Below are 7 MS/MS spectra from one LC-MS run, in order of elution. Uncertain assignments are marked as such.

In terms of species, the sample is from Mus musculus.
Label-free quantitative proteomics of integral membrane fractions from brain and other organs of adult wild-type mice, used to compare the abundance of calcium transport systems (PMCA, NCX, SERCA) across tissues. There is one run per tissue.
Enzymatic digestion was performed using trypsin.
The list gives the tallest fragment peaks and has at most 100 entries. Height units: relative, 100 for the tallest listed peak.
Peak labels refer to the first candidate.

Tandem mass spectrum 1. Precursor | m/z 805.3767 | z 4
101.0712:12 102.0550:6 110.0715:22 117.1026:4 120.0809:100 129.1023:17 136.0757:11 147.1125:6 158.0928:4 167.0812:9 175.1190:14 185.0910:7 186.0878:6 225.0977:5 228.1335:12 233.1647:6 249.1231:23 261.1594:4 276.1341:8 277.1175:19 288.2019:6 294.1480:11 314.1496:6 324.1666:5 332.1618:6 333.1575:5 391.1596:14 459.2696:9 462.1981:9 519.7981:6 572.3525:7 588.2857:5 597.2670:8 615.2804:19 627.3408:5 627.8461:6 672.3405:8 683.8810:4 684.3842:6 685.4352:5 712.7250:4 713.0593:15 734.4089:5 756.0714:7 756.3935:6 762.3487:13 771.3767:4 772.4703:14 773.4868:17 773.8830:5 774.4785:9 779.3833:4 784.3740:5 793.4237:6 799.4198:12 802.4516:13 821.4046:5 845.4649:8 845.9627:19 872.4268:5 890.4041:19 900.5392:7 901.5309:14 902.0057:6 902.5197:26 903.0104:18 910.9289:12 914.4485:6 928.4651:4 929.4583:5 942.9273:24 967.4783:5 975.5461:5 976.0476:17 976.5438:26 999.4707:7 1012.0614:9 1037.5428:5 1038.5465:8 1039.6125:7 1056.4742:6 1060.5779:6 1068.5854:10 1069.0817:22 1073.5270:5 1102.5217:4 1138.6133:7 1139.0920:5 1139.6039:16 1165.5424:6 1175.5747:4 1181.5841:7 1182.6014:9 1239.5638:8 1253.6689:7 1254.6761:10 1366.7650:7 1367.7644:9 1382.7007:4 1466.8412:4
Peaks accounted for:
| m/z | ion |
|---|---|
| 120.0809 | immonium F |
| 942.9273 | y17(2+) |
| 110.0715 | immonium H |
| 277.1175 | y2-NH3 |
| 890.4041 | b7 |
| 615.2804 | b5 |
| 129.1023 | y1-H2O |
| 762.3487 | b6 |
| 101.0712 | immonium Q |
| 910.9289 | y17-CH4SO(2+) |
| 136.0757 | immonium Y |
| 294.1480 | y2 |
| 462.1981 | int NSIM(ox) |
| 597.2670 | b5-H2O |
| 1239.5638 | y10 |
| 999.4707 | y18(2+) |
| 314.1496 | int PSF-H2O |
| 102.0550 | immonium E |
| 1056.4742 | b9-H2O |
| 147.1125 | y1 |
| 332.1618 | int PSF |
| 784.3740 | y14(2+) |
| 872.4268 | y7 |
| 1175.5747 | y10-CH4SO |
| 771.3767 | y6 |
| 1102.5217 | y9 |
Best candidate: C(cam)PE(me)TLFQPSFIGMESAGIHETTYNSIM(ox)K
Confidence: speculative
Other candidates: none in contention

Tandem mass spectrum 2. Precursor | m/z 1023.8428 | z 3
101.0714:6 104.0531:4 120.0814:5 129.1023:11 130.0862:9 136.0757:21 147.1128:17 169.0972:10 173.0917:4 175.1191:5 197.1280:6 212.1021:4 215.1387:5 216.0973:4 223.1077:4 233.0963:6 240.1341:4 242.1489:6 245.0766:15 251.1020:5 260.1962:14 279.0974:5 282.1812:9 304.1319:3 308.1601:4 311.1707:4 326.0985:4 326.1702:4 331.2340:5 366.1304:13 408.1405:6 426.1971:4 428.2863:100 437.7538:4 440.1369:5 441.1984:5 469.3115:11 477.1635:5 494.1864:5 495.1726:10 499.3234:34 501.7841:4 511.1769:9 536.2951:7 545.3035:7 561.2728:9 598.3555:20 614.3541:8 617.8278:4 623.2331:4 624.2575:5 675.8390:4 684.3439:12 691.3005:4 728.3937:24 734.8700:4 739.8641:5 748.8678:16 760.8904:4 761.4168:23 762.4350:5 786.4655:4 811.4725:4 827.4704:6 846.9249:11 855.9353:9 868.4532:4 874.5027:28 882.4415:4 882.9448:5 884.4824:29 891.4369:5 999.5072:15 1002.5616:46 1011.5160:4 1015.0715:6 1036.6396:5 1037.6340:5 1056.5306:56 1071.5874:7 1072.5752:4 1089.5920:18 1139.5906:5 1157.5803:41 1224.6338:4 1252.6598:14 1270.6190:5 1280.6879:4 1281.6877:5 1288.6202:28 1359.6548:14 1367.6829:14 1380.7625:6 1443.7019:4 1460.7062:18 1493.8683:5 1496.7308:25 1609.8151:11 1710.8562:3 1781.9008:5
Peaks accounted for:
| m/z | ion |
|---|---|
| 428.2863 | y4 |
| 1056.5306 | y11 |
| 1002.5616 | b8 |
| 1157.5803 | y12 |
| 499.3234 | y5 |
| 884.4824 | y9 |
| 874.5027 | b7 |
| 728.3937 | y7 |
| 761.4168 | b6 |
| 1089.5920 | b9 |
| 147.1128 | y1 |
| 999.5072 | y10 |
| 245.0766 | int DE |
| 260.1962 | y2 |
| 129.1023 | y1-H2O |
| 169.0972 | int AP |
| 130.0862 | y1-NH3 |
| 282.1812 | int PAL |
| 614.3541 | b5 |
| 1071.5874 | b9-H2O |
| 545.3035 | b9(2+) |
| 536.2951 | b9-H2O(2+) |
| 197.1280 | int IT-H2O |
| 242.1489 | int LQ |
| 101.0714 | immonium Q |
| 331.2340 | y3 |
| 215.1387 | int IT |
| 120.0814 | immonium F |
| 104.0531 | immonium M |
| 240.1341 | int APA |
| 1072.5752 | b9-NH3 |
| 173.0917 | int TA |
| 437.7538 | b7(2+) |
| 216.0973 | int QS |
| 501.7841 | b8(2+) |
Best candidate: SK(cam)IVEFLQSFDEITAM(ox)TGDGVNDAPALK
Confidence: speculative
Other candidates: (cam)-SKIVEFLQSFDEITAM(ox)TGDGVNDAPALK, speculative; SKIVE(cam)FLQSFDEITAM(ox)TGDGVNDAPALK, speculative
The site of the modification is ambiguous.

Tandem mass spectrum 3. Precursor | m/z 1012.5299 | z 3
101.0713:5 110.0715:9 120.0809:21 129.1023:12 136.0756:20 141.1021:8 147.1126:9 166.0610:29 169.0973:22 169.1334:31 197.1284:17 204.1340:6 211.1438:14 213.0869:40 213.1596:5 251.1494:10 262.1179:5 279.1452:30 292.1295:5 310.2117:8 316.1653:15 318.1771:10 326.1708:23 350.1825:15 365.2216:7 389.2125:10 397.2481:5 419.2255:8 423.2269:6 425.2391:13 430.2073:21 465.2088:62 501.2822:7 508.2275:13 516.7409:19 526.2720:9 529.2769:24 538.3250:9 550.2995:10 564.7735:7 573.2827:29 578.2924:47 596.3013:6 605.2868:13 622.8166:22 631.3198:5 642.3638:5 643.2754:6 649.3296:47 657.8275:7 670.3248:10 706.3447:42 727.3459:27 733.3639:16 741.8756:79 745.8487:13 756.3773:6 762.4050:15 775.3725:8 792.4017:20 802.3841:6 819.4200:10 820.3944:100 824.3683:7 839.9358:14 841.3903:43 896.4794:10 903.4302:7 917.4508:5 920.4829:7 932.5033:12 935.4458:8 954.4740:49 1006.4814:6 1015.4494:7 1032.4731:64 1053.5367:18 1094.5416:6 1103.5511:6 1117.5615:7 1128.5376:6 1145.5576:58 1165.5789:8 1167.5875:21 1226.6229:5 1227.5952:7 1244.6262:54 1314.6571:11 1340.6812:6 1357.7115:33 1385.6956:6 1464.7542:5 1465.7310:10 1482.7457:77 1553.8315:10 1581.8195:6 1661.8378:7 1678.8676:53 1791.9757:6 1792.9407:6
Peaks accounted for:
| m/z | ion |
|---|---|
| 820.3944 | b8 |
| 741.8756 | y15(2+) |
| 1482.7457 | y15 |
| 1032.4731 | b10 |
| 465.2088 | b4 |
| 1145.5576 | b11 |
| 1244.6262 | b12 |
| 1678.8676 | y17 |
| 954.4740 | y10 |
| 649.3296 | b6 |
| 578.2924 | b5 |
| 841.3903 | y9 |
| 706.3447 | b7 |
| 213.0869 | int PD |
| 1357.7115 | b13 |
| 169.1334 | int PV-CO |
| 279.1452 | b2 |
| 166.0610 | b1 |
| 573.2827 | b11(2+) |
| 727.3459 | y8 |
| 529.2769 | int PAFNV |
| 326.1708 | int PDL |
| 622.8166 | b12(2+) |
| 169.0973 | int PA |
| 430.2073 | int PAFN |
| 120.0809 | immonium F |
| 1167.5875 | y12 |
| 792.4017 | a8 |
| 516.7409 | b10(2+) |
| 1053.5367 | y11 |
| 197.1284 | int PV |
| 733.3639 | y15-NH3(2+) |
| 350.1825 | b3 |
| 316.1653 | b6-H2O(2+) |
| 839.9358 | y17(2+) |
| 211.1438 | int LP |
| 425.2391 | int PDLV |
| 508.2275 | b10-NH3(2+) |
| 129.1023 | y1-H2O |
| 1314.6571 | y13 |
| 318.1771 | y3 |
| 389.2125 | y4 |
| 550.2995 | a5 |
| 896.4794 | y18(2+) |
| 251.1494 | a2 |
| 670.3248 | y7 |
| 1553.8315 | b15 |
| 110.0715 | immonium H |
| 526.2720 | y5 |
| 147.1126 | y1 |
| 538.3250 | int PDLVL |
| 141.1021 | int PA-CO |
| 310.2117 | int VLP |
| 1227.5952 | b12-NH3 |
| 824.3683 | y9-NH3 |
| 1117.5615 | a11 |
| 657.8275 | y13(2+) |
| 564.7735 | b11-NH3(2+) |
| 1661.8378 | y17-NH3 |
| 1015.4494 | b10-NH3 |
| 1340.6812 | b13-NH3 |
| 802.3841 | b8-H2O |
| 1128.5376 | b11-NH3 |
| 1581.8195 | y16 |
| 1385.6956 | y14 |
| 213.1596 | int LV |
| 642.3638 | int PAFNVI |
| 631.3198 | b6-H2O |
| 1226.6229 | b12-H2O |
| 262.1179 | int FN |
| 917.4508 | b9 |
Best candidate: (fo)-HIADLAGNPDLVLPVPAFNVINGGSHAGNK
Confidence: fair
Other candidates: none in contention

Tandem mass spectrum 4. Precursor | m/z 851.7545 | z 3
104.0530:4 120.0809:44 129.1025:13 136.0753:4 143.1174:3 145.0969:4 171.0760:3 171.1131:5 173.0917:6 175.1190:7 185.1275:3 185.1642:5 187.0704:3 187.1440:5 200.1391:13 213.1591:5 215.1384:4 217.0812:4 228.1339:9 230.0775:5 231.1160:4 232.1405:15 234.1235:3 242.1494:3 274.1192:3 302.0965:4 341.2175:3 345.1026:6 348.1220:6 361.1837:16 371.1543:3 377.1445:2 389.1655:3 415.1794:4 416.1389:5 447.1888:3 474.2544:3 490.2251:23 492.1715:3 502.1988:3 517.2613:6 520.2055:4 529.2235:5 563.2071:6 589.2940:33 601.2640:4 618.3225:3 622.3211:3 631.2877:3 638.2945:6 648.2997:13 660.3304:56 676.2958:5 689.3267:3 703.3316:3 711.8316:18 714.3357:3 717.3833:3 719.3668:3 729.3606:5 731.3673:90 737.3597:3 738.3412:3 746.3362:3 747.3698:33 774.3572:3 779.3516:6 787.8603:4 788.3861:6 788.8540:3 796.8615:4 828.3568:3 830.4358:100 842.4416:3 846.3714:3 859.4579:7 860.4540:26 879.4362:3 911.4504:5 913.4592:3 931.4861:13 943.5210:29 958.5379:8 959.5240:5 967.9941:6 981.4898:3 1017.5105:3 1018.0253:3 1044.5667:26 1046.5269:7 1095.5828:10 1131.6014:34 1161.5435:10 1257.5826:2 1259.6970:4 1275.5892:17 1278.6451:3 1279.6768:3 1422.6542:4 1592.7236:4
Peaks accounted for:
| m/z | ion |
|---|---|
| 830.4358 | y8 |
| 731.3673 | y7 |
| 660.3304 | y6 |
| 120.0809 | immonium F |
| 1131.6014 | y11 |
| 747.3698 | b7 |
| 589.2940 | y5 |
| 943.5210 | y9 |
| 1044.5667 | y10 |
| 860.4540 | b8 |
| 490.2251 | y4 |
| 711.8316 | b13(2+) |
| 1275.5892 | b12 |
| 361.1837 | y3 |
| 232.1405 | y2 |
| 931.4861 | b9 |
| 648.2997 | b6 |
| 1161.5435 | b11 |
| 1046.5269 | b10 |
| 175.1190 | y1 |
| 517.2613 | b5 |
| 638.2945 | b12(2+) |
| 173.0917 | int TA |
| 345.1026 | int DDN |
| 348.1220 | int SEM |
| 213.1591 | int VL |
| 187.1440 | int TI-CO |
| 185.1642 | int VL-CO |
| 171.1131 | int VA |
| 416.1389 | int ADDN |
| 230.0775 | int DN |
| 729.3606 | b7-H2O |
| 104.0530 | immonium M |
| 145.0969 | int TA-CO |
| 1592.7236 | b15-H2O |
| 1422.6542 | b13 |
| 796.8615 | b15-H2O(2+) |
| 415.1794 | int LADD |
| 215.1384 | int TI |
| 231.1160 | int MV |
| 302.0965 | int ADD |
| 217.0812 | int SE |
| 714.3357 | y7-NH3 |
| 492.1715 | int DDNF |
| 389.1655 | int TASE |
| 341.2175 | int VAAV |
| 842.4416 | b8-H2O |
| 185.1275 | int LA |
| 143.1174 | int VA-CO |
| 242.1494 | int VAA |
| 187.0704 | int AD |
| 746.3362 | b14-H2O(2+) |
| 447.1888 | int SEMV |
| 1257.5826 | b12-H2O |
| 377.1445 | int DNF |
Best candidate: KTASEMVLADDNFSTIVAAVEEGR
Confidence: firm
Other candidates: none in contention
Calculated mass: 2552.2428 Da | Order not shown by the fragments: K1-E5

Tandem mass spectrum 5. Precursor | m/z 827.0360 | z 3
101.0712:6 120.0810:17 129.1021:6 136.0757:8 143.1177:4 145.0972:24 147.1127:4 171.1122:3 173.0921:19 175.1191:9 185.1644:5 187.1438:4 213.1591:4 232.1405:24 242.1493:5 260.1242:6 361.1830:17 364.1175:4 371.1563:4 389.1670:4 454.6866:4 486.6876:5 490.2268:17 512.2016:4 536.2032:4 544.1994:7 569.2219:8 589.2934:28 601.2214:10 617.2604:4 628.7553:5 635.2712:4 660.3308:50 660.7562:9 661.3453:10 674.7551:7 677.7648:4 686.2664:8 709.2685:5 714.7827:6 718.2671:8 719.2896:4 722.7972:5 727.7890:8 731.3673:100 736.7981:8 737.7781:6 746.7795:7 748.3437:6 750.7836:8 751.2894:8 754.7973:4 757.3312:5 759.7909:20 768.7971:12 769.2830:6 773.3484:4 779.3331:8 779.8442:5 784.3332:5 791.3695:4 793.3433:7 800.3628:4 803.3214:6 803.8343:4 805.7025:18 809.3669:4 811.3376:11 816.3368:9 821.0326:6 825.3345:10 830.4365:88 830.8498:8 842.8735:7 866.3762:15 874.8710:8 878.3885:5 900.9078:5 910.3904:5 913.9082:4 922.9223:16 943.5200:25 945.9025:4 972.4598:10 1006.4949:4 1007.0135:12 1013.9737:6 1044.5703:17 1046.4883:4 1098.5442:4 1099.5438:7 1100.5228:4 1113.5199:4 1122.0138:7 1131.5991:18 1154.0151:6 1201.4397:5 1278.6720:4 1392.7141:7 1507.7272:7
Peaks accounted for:
| m/z | ion |
|---|---|
| 731.3673 | y7 |
| 830.4365 | y8 |
| 660.3308 | y6 |
| 589.2934 | y5 |
| 943.5200 | y9 |
| 232.1405 | y2 |
| 145.0972 | a2 |
| 173.0921 | b2 |
| 805.7025 | p-CH4SO(3+) |
| 1131.5991 | y11 |
| 1044.5703 | y10 |
| 120.0810 | immonium F |
| 361.1830 | y3 |
| 490.2268 | y4 |
| 922.9223 | y17(2+) |
| 866.3762 | y16(2+) |
| 972.4598 | y18(2+) |
| 175.1191 | y1 |
| 1392.7141 | y13 |
| 1122.0138 | y21-CH4SO(2+) |
| 1507.7272 | y14 |
| 260.1242 | b3 |
| 1154.0151 | y21(2+) |
| 821.0326 | p-H2O(3+) |
| 1201.4397 | b11 |
| 185.1644 | int VL-CO |
| 242.1493 | int VAA |
| 913.9082 | y17-H2O(2+) |
| 536.2032 | b5 |
| 1278.6720 | y12 |
| 213.1591 | int VL |
| 364.1175 | int SEM(ox) |
| 635.2712 | b6 |
| 143.1177 | int VA-CO |
| 389.1670 | b4 |
| 371.1563 | b4-H2O |
| 617.2604 | b6-H2O |
| 171.1122 | int VA |
Best candidate: TASEM(ox)VLADDNFSTIVAAVEEGR plus a calcium ion in place of two protons (+37.947 Da), site not determined
Confidence: good
Other candidates: none in contention

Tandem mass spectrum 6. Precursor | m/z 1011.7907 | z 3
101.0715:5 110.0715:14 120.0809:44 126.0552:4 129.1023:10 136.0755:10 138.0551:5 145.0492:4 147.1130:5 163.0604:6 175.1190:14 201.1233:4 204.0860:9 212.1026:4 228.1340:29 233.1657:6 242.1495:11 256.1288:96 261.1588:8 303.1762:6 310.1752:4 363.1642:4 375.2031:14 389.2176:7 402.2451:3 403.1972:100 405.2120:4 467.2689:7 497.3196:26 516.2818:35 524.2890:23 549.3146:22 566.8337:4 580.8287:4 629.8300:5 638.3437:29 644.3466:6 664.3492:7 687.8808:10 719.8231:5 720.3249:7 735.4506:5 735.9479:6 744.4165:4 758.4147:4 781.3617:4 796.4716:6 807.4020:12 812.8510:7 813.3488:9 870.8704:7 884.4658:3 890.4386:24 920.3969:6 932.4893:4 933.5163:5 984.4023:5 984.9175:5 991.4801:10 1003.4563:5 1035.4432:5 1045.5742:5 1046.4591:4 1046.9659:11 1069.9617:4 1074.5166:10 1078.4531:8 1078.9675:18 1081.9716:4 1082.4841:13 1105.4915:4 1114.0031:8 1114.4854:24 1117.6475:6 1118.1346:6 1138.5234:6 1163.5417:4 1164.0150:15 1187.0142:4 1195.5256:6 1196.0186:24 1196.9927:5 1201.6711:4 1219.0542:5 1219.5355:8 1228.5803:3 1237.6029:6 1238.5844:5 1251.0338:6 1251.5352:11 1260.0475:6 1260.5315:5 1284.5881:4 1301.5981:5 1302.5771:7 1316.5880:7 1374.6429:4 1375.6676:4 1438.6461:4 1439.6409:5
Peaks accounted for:
| m/z | ion |
|---|---|
| 403.1972 | b3 |
| 256.1288 | b2 |
| 120.0809 | immonium F |
| 516.2818 | b4 |
| 228.1340 | a2 |
| 890.4386 | y7 |
| 549.3146 | y4 |
| 375.2031 | a3 |
| 110.0715 | immonium H |
| 175.1190 | y1 |
| 807.4020 | b6 |
| 1251.5352 | y21-NH3(2+) 13C |
| 242.1495 | int LQ |
| 991.4801 | y8 |
| 136.0755 | immonium Y |
| 1074.5166 | y9-CH4SO |
| 813.3488 | y13(2+) 13C |
| 1114.0031 | y19(2+) |
| 261.1588 | int IF |
| 1078.4531 | y18(2+) |
| 389.2176 | int FLQ |
| 1316.5880 | b22(2+) |
| 812.8510 | y13(2+) |
| 720.3249 | y11(2+) 13C |
| 664.3492 | y5 |
| 1195.5256 | y20(2+) |
| 233.1657 | int IF-CO |
| 303.1762 | y2 |
| 644.3466 | b5 |
| 1251.0338 | y21-NH3(2+) |
| 1138.5234 | y9 |
| 1439.6409 | y11 13C |
| 1301.5981 | y10 |
| 101.0715 | immonium Q |
| 719.8231 | y11(2+) |
| 405.2120 | int LQY |
| 1187.0142 | y20-NH3(2+) |
| 363.1642 | int QYA |
| 1374.6429 | y11-CH4SO |
| 1438.6461 | y11 |
| 1105.4915 | y19-NH3(2+) |
| 1069.9617 | y18-NH3(2+) |
| 402.2451 | y3 |
Best candidate: (fo)-NIFLQYASTEVDGEHYM(ox)TPEDFVQR
Confidence: good
Other candidates: none in contention
Calculated mass: 3032.3498 Da | Order not shown by the fragments: N1-I2, S8-D12, G13-E14, P19-E20

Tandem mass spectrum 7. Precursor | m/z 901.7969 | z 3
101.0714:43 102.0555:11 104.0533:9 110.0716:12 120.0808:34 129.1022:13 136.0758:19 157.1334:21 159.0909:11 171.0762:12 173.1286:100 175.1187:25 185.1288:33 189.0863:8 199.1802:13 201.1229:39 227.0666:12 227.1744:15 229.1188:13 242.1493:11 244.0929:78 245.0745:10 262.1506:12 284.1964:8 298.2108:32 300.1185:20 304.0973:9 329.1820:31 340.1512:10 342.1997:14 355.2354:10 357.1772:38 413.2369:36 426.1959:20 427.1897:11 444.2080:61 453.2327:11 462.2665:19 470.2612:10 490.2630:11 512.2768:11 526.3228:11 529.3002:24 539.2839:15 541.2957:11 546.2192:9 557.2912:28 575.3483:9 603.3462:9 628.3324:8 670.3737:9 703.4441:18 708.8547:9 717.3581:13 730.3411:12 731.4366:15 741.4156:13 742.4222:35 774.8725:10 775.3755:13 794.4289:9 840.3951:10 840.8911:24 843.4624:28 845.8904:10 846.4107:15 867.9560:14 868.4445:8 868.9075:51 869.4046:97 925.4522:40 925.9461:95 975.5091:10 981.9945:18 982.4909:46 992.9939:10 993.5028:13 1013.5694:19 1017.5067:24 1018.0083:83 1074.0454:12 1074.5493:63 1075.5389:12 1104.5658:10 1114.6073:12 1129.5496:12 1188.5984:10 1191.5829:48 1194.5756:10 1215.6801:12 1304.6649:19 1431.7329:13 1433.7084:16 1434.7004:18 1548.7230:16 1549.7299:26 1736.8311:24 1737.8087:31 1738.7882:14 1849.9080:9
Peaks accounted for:
| m/z | ion |
|---|---|
| 173.1286 | a2 |
| 869.4046 | y15(2+) 13C |
| 444.2080 | b4 |
| 868.9075 | y15(2+) |
| 1191.5829 | y10 |
| 101.0714 | immonium Q |
| 925.4522 | y16(2+) |
| 201.1229 | b2 |
| 357.1772 | int LQD |
| 413.2369 | int DIIA |
| 298.2108 | int IIA |
| 329.1820 | b3 |
| 557.2912 | b5 |
| 1549.7299 | y13 13C |
| 175.1187 | y1 |
| 1017.5067 | y18(2+) |
| 529.3002 | a5 |
| 426.1959 | b4-H2O |
| 1304.6649 | y11 |
| 1434.7004 | y12 13C |
| 981.9945 | y17(2+) |
| 1548.7230 | y13 |
| 1433.7084 | y12 |
| 731.4366 | y6 |
| 539.2839 | b5-H2O |
| 342.1997 | int DII |
| 741.4156 | b7 |
| 775.3755 | y13(2+) 13C |
| 717.3581 | y12(2+) |
| 262.1506 | y2 |
| 1074.0454 | y19(2+) |
| 490.2630 | y4 |
| 102.0555 | immonium E |
| 355.2354 | int AILG |
| 470.2612 | int LQDI |
| 840.3951 | y14(2+) |
| 774.8725 | y13(2+) |
| 975.5091 | y8 |
| 603.3462 | y5 |
| 670.3737 | b6 |
| 104.0533 | immonium M |
| 304.0973 | int GMD |
| 284.1964 | int ILG |
Best candidate: SLQDIIAILGMDELSEEDKLT(fo)VSR
Confidence: fair
Other candidates: SLQDIIAILGMDELS(fo)EEDKLTVSR, speculative; SLQDIIAILGMDELSEEDKLTVS(fo)R, speculative
The site of the modification is ambiguous.